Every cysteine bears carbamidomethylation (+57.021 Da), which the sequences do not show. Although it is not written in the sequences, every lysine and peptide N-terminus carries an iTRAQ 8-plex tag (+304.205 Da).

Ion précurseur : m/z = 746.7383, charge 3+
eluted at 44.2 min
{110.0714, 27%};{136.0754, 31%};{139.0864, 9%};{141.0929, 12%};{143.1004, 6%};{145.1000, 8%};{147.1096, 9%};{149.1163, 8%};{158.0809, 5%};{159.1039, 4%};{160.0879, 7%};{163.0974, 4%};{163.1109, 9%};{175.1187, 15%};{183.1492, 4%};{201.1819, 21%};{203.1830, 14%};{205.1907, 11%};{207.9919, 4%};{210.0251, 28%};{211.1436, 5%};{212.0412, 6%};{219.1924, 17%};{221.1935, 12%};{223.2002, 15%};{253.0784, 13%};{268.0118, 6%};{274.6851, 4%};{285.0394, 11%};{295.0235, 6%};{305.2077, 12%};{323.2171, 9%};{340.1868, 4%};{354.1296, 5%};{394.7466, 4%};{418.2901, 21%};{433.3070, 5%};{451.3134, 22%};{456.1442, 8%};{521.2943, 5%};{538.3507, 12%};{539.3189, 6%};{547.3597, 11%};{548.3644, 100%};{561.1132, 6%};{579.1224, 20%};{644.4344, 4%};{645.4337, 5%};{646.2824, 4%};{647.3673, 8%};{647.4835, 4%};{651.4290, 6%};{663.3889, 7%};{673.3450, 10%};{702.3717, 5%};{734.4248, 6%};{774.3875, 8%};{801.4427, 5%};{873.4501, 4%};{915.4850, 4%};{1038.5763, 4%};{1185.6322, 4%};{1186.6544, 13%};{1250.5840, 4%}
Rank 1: SFYVNYGDLSHLSK
Confidence: 0.98
Modifications: only the fixed ones
Precursor error: -0.5 ppm
Explained intensity: 20%
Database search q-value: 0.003
Measured neutral mass: 2237.193 Da
Peptide ends: one end was not made by the enzyme
Residues whose order the peaks leave open: S1-F2, Y6-D8, L9-S10
Peak labels: {"imm. H": 110.07, "imm. Y": 136.08, "y4^2": 394.75, "y1-H2O": 433.31, "y1": 451.31, "b2-H2O": 521.29, "y2": 538.35, "b2": 539.32, "y3": 651.43, "b3": 702.37, "b4": 801.44, "b5": 915.49, "b8": 1250.58}

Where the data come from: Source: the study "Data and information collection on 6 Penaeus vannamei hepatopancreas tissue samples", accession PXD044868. The biological material was derived from Penaeus vannamei. Conditions of this sample: material: hepatopancreas; treatment: white spot syndrome virus infection; time: 12 h post infection. The digest was prepared with trypsin. Data acquired on Q Exactive HF.